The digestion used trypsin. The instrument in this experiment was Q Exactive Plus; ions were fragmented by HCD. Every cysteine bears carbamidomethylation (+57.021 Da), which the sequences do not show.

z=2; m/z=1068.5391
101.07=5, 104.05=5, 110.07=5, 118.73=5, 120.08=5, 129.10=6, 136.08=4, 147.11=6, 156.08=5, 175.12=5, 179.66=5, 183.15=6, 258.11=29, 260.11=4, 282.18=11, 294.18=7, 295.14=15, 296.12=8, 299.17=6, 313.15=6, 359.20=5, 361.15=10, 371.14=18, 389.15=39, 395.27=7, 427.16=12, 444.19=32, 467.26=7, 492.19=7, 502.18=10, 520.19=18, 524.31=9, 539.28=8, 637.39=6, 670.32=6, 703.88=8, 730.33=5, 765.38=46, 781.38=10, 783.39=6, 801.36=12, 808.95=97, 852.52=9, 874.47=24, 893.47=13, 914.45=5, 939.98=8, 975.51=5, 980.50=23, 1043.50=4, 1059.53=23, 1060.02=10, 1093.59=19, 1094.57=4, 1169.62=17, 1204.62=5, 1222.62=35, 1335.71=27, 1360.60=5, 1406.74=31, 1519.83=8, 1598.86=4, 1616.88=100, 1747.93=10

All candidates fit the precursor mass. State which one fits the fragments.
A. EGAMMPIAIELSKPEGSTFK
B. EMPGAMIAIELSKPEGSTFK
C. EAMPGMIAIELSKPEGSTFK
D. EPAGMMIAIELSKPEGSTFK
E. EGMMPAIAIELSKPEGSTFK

Selected: A, EGAMMPIAIELSKPEGSTFK.

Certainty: 0.99
Explained peaks: 104.05 = imm. M | 120.08 = imm. F | 129.10 = y_1-H2O | 147.11 = y_1 | 258.11 = b_3 | 260.11 = int GAM | 282.18 = int PIA | 294.18 = y_2 | 361.15 = a_4 | 371.14 = b_4-H2O | 389.15 = b_4 | 395.27 = int PIAI | 492.19 = a_5 | 502.18 = b_5-H2O | 520.19 = b_5 | 524.31 = int PIAIE | 539.28 = y_5 | 637.39 = int PIAIEL | 703.88 = y_13^2 | 730.33 = b_7 | 765.38 = y_7 | 801.36 = b_8 | 808.95 = y_15^2 | 874.47 = y_16^2 | 893.47 = y_8 | 914.45 = b_9 | 939.98 = y_17^2 | 975.51 = y_18^2 | 980.50 = y_9 | 1043.50 = b_10 | 1059.53 = precursor-H2O^2 | 1060.02 = precursor-NH3^2 | 1093.59 = y_10 | 1204.62 = y_11-H2O | 1222.62 = y_11 | 1335.71 = y_12 | 1406.74 = y_13 | 1519.83 = y_14 | 1616.88 = y_15 | 1747.93 = y_16